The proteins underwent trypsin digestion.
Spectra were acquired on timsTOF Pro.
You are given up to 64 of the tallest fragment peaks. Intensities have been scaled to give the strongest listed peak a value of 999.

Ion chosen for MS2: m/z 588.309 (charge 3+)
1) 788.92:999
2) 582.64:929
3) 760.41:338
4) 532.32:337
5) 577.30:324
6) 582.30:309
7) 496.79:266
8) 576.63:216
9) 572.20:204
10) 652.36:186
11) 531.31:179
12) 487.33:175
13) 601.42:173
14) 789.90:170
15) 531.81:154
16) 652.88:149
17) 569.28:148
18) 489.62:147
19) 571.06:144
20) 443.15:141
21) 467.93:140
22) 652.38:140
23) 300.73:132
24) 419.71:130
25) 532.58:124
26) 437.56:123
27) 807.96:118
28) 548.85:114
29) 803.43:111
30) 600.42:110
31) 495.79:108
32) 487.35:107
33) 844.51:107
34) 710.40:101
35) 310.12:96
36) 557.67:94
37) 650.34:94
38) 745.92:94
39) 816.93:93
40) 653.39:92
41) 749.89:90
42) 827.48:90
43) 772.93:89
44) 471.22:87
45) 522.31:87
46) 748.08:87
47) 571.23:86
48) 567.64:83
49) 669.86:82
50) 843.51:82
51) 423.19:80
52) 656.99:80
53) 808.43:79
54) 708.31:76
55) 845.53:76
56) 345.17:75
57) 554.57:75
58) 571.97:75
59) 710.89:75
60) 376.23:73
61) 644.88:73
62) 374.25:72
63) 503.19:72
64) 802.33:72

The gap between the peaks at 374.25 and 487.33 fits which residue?
The interval measures 113.08 and matches leucine or isoleucine (L/I), residue mass 113.08.

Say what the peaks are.
y3+ = 374.25, y4+ = 487.33, y8++ = 495.79, y9-H2O++ = 522.31, y9++ = 531.31, parent-H2O+++ = 582.30, parent-NH3+++ = 582.64, y5+ = 600.42, y11++ = 652.36, y13++ = 760.41, y14++ = 788.92, y7+ = 843.51

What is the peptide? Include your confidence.
WGTDELAFNELLAKR
Probability: 0.99
Alternatives: none in contention

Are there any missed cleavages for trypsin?
1 missed, following K14.